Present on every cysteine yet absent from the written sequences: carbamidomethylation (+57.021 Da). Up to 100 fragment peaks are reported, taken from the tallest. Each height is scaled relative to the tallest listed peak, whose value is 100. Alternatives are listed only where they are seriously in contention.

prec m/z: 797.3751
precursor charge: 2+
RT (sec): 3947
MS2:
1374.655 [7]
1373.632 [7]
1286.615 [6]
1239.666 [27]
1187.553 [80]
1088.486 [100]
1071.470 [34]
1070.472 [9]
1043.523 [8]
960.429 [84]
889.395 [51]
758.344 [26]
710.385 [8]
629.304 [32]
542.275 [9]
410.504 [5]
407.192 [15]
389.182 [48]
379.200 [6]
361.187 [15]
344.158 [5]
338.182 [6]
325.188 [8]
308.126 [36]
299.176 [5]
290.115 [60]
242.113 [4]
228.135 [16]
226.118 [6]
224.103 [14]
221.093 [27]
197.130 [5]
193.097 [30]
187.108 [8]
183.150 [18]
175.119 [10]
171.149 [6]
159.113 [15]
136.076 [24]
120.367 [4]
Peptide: GYSVVQAMESGFYR (confidence 0.99)
Elemental formula: C71H104N18O22S
Monoisotopic mass: 1592.7293 Da
Error: +4.0 ppm
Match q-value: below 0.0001
Protein's organism: Brucella abortus
Peak assignments:
m/z 175.119: y1+
m/z 338.182: y2+
m/z 542.275: y4+
m/z 629.304: y5+
m/z 758.344: y6+
m/z 889.395: y7+
m/z 960.429: y8+
m/z 1088.486: y9+
m/z 1187.553: y10+
m/z 1286.615: y11+
m/z 1373.632: y12+
m/z 221.093: b2+
m/z 308.126: b3+
m/z 407.192: b4+
m/z 1070.472: y9-H2O+
m/z 1071.470: y9-NH3+
m/z 290.115: b3-H2O+
m/z 389.182: b4-H2O+
m/z 193.097: a2+
m/z 379.200: a4+
m/z 159.113: internal SV-CO
m/z 187.108: internal SV
m/z 228.135: internal VQ
m/z 136.076: imm Y

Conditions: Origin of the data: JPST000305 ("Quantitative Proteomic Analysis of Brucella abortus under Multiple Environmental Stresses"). The origin of the sample is Brucella abortus. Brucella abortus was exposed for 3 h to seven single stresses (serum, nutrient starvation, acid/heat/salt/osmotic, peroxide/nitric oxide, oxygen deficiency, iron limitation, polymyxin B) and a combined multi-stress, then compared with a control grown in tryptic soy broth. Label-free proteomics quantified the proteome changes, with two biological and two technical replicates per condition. Sample conditions: strain: 104-M; material: cells. The peptides result from digestion with trypsin. The data come from Q Exactive.